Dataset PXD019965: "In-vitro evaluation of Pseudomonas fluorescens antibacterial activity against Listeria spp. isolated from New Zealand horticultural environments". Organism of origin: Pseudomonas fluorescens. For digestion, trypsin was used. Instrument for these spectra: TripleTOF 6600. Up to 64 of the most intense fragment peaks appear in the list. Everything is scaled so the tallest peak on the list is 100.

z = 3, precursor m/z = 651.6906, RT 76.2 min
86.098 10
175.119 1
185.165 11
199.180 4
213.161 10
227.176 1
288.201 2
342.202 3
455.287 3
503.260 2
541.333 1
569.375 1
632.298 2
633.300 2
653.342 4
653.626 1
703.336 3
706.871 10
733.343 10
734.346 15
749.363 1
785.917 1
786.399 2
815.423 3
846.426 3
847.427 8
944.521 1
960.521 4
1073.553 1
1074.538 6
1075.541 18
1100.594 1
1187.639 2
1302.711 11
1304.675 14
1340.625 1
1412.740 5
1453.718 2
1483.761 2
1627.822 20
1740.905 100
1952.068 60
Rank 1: VVIASAPELEKINADDLR 90%
PTMs: none; Elemental formula: C85H145N23O29; Calculated mass: 1952.0579 Da; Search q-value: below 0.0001; Source protein: Protein ClpV1 (clpV1, A0A5E7VUP6); Residues: 127-144; Taxon: Pseudomonas fluorescens; Measured neutral mass: 1952.050 Da; Residues whose order the peaks leave open: V1-A4, P7-L9, K11-I12, N13-D16
Fragment assignments: y1+ at 175.12 | y2+ at 288.20 | y6+ at 703.34 | y8+ at 944.52 | y9+ at 1073.55 | y12+ at 1412.74 | y12++ at 706.87 | y13+ at 1483.76 | y14++ at 785.92 | b6+ at 541.33 | L/I immonium at 86.10
Probable co-eluting peptide: LIDLLTEAQER (2+), giving b2+ at 227.18 | b3+ at 342.20 | b4+ at 455.29 | y4+ at 503.26 | y5+ at 632.30 | y6+ at 733.34 | y7+ at 846.43 | y9+ at 1074.54